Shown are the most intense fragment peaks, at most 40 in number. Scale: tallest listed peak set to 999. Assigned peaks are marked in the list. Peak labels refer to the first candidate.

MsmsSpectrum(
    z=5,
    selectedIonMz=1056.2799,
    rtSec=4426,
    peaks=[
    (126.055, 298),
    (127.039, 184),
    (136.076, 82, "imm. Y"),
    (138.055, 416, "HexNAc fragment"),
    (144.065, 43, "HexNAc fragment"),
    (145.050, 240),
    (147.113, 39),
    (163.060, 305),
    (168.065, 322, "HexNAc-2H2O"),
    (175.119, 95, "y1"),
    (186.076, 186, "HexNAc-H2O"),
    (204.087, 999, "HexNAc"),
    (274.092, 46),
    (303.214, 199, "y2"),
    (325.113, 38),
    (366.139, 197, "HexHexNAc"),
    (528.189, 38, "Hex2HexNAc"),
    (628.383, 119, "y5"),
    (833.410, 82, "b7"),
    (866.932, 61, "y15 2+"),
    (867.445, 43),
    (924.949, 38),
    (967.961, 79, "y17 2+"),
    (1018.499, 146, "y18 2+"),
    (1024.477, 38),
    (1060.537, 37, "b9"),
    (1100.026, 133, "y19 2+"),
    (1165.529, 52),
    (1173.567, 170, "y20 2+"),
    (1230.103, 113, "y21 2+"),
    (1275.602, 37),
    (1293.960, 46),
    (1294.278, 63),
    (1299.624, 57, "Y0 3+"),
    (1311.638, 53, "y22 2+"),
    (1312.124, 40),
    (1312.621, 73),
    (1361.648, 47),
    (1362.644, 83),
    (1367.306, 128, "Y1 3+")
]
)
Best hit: RLEFTGELN[Glycan:HexNAc2Hex6]NTYIFYTSDNGYHTGQFSLPIDKR as its M+2 isotope
Match probability: 90%
Close rivals: none close
Modified residues: an N-glycan of composition HexNAc2Hex6 on N9
Chemical formula: C228H344N48O95
Monoisotopic mass: 5274.3563 Da
Protein's organism: Homo sapiens
Stretches of unproven order: R1-E7, L8-N9, N10-T11, S17-D18, N19-L28, P29-D31

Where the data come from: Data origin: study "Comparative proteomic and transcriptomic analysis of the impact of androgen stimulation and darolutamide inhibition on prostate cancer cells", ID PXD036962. Species: Homo sapiens. Recorded for this sample: strain: VCaP; material: prostate cancer cell line. Digestion was done with trypsin. The spectra come from Q Exactive Plus, and fragmentation was by HCD.